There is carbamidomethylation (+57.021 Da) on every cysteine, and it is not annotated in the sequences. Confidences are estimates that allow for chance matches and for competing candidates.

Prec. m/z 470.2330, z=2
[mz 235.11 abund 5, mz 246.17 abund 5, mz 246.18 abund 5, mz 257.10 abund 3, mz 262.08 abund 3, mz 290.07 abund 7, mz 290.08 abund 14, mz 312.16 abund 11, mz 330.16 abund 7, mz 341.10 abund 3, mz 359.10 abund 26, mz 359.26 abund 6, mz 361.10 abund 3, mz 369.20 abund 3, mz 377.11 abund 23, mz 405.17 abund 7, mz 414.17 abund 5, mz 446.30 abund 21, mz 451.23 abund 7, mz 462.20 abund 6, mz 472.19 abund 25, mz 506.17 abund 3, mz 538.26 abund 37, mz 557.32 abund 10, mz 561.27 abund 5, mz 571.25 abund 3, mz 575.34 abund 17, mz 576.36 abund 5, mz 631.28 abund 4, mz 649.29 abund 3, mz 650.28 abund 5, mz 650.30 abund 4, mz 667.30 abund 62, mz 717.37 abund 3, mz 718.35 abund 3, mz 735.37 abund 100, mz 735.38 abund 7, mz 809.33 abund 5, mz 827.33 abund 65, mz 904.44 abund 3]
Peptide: GFCESIVK, probability 0.99
Molecular formula: C41H66N10O13S | Precursor error: -1.8 ppm | Matched intensity: 43% | Protein's organism: Caulobacter vibrioides | Neutral mass: 938.451 Da | Residues the ladder does not order: G1-F2, V7-K8
Fragment ions:
y6+ 735.37
internal-CES-H2O 359.10
internal-CES 377.11
y4+ 446.30
y5+ 575.34
internal-ESI-H2O 312.16
y5-H2O+ 557.32
internal-ESI 330.16
y3+ 359.26
y2+ 246.18
y6-NH3+ 718.35

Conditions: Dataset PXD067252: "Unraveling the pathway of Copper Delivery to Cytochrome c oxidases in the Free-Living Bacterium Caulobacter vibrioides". The sample analysed here came from Caulobacter vibrioides NA1000. Conditions of this sample: strain: NA1000; material: whole cells. For digestion, trypsin was used. MS instrument: timsTOF Pro.